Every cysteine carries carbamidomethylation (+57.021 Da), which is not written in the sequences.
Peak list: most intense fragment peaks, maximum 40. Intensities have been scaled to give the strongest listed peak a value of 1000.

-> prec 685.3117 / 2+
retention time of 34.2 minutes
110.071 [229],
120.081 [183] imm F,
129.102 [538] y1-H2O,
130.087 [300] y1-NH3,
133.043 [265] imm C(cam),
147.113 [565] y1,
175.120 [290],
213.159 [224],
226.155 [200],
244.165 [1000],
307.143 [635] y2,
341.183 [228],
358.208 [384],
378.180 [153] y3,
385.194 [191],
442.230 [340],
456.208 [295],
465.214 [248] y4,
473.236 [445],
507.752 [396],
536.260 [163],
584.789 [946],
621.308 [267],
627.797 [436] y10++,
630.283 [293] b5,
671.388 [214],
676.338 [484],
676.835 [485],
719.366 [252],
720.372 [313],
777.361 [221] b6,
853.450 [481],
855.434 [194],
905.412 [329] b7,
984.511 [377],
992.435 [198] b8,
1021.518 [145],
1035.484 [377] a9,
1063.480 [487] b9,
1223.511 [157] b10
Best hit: DRTQEFQSACK
Match probability: 99%
Monoisotopic mass: 1368.6092 Da; Precursor mass error: -0.3 ppm; Backbone bonds with an ion: 7 of 10; Order not fixed by the main ion series: R2-E5

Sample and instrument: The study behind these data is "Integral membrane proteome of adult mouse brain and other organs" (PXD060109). Sample organism: Mus musculus. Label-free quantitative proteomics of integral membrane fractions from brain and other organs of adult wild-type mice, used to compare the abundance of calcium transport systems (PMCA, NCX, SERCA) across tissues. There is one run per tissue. Experimental condition: genotype: wild type; material: intestine; extract: integral membrane fraction (carbonate-extracted); time: adult. Digestion: trypsin.